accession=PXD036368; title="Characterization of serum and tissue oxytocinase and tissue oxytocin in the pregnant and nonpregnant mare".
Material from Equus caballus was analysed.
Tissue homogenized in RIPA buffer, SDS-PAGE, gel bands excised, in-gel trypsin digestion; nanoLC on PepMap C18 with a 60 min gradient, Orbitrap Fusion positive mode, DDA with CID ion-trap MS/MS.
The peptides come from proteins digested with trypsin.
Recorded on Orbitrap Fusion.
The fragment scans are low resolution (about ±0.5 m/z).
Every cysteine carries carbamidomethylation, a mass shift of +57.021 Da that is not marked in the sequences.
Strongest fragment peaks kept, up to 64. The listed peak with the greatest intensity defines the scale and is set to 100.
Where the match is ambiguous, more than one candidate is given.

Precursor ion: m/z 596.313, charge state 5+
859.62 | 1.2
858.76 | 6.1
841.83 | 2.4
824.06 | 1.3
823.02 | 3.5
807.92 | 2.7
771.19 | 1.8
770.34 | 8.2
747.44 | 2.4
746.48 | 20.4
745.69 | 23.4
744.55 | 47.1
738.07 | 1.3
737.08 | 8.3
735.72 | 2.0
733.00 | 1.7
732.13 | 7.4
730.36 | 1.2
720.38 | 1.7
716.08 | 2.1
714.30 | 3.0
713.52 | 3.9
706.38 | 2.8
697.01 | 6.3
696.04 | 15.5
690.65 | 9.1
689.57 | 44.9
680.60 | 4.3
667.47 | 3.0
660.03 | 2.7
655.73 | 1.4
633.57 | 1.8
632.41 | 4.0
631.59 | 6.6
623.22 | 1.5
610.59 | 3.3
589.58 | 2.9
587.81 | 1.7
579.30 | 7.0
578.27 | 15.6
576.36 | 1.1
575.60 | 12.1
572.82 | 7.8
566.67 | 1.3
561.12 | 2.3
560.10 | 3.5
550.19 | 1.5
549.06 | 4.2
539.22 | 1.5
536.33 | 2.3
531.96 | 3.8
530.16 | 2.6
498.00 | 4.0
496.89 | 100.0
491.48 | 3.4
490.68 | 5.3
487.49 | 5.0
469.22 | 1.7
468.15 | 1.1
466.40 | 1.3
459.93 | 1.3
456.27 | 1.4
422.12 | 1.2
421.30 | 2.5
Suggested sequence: VGDALTLAVGHLDDLPGALSNLS[Formyl]DLHAHK 35%; alternatively VGDALTLAVGHLDDLPGALS[Formyl]NLSDLHAHK 25%; alternatively VGDALTLAVGHLDDLPGALSNLSDLHAHK[Formyl] 25%; alternatively other 15%
Positional isomers that this scan does not fully resolve.
Ions assigned (first sequence): 496.89 y14^3+, 575.60 y10^2+, 689.57 b14^2+, 696.04 y13^2+, 737.08 b15-H2O^2+, 744.55 y14^2+, 770.34 y22^3+